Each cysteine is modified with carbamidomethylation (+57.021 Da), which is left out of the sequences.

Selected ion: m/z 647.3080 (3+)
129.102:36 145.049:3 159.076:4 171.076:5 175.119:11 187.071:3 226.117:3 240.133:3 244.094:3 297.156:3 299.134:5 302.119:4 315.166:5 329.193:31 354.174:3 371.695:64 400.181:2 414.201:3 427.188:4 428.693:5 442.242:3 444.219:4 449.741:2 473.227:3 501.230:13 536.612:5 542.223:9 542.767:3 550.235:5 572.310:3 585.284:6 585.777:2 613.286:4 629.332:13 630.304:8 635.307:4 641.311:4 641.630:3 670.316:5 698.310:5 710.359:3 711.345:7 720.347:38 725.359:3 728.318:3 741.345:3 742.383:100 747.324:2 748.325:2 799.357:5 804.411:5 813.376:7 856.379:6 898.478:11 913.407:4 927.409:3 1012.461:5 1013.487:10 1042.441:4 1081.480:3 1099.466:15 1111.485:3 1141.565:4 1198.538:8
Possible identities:
1. GEKGEP[Oxidation]GGAGADGVP[Oxidation]GKDGPR - 0.75
Observed mass: 1938.902 Da
Identified fragments:
159.076  a2
171.076  int. P[Oxidation]G
175.119  y1
187.071  b2
244.094  int. GAD
297.156  b3-H2O
299.134  int. P[Oxidation]GGA
315.166  b3
329.193  y3
354.174  b4-H2O
371.695  y7(2+)
400.181  b9(2+)
414.201  int. P[Oxidation]GKD
427.188  y4-NH3
428.693  b10(2+)
444.219  y4
449.741  y9(2+)
501.230  b5
542.767  y11(2+)
550.235  b13(2+)
572.310  y5
585.284  y19(3+)
629.332  y6
635.307  y14(2+)
641.311  parent-H2O(3+)
641.630  parent-NH3(3+)
711.345  y16-H2O(2+)
720.347  y16(2+)
725.359  y7-NH3
728.318  b8
742.383  y7
799.357  b9
813.376  y18(2+)
856.379  b10
898.478  y9
927.409  b11
1013.487  y10
1042.441  b12
1099.466  b13
1141.565  y12
1198.538  b14

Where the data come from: The sample comes from Mus musculus. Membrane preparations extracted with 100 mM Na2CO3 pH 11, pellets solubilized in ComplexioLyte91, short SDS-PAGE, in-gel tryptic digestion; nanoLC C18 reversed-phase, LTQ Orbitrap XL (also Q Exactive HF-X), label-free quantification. Sample conditions: genotype: wild type; material: bladder; extract: integral membrane fraction (carbonate-extracted); time: adult. Protease for the digest: trypsin.